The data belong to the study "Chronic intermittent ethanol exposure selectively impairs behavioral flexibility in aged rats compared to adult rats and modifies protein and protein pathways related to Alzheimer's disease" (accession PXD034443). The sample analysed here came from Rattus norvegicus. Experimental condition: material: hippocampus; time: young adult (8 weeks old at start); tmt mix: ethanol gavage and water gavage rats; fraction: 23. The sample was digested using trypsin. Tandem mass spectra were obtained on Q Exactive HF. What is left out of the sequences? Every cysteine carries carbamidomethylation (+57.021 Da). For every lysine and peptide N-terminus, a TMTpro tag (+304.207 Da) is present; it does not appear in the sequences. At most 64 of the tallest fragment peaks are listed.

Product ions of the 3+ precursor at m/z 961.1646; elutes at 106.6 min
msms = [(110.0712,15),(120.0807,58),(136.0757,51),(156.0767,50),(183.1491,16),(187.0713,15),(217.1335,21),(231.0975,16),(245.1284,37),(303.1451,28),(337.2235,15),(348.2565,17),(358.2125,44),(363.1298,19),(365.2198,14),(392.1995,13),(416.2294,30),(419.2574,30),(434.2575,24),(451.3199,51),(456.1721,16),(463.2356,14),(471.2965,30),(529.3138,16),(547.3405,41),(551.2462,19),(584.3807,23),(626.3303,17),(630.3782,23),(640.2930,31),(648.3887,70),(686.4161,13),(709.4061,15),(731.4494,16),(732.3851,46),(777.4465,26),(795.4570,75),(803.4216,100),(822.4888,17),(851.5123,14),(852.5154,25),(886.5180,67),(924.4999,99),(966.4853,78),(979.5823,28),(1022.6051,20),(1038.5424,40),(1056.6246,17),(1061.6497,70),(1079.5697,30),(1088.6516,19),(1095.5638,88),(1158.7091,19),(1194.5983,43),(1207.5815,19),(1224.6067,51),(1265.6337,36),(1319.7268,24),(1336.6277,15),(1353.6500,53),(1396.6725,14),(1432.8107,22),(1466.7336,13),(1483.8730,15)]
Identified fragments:
y1 +H: 156.0767
y2 +F: 303.1451
y3 +L: 416.2294
y4 +I: 529.3138
y7 +PFL: 886.5180
y9 +GL: 1056.6246
b1 +E: 434.2575
b2 +I: 547.3405
b3 +T: 648.3887
b4 +F: 795.4570
b5 +E: 924.4999
b6 +N: 1038.5424
b7 +G: 1095.5638
b8 +E: 1224.6067
b9 +E: 1353.6500
b10 +L: 1466.7336
b3-H2O: 630.3782
b4-H2O: 777.4465
b8-NH3: 1207.5815
b9-NH3: 1336.6277
internal-GE: 187.0713
internal-PF-CO: 217.1335
internal-TE: 231.0975
internal-PF: 245.1284
internal-LPF: 358.2125
internal-LPFL: 471.2965
internal-PFLIL: 584.3807
internal-PFLILF: 731.4494
imm H: 110.0712
imm F: 120.0807
Candidates, best first:
1. EITFENGEELTEEGLPFLILFH (0.99)
Modified residues: only the fixed ones
Chemical formula: C128[13C]7H202N26[15N]2O41
Calculated mass: 2880.4758 Da
Mass error: -1.3 ppm
Matched intensity: 54%
Backbone bonds with an ion: 16 of 21
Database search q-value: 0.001
Protein: Endoplasmic reticulum resident protein 44 (Erp44, A6KJF6)
Species: Rattus norvegicus
Neutral mass: 2880.472 Da
Termini: one end was not made by the enzyme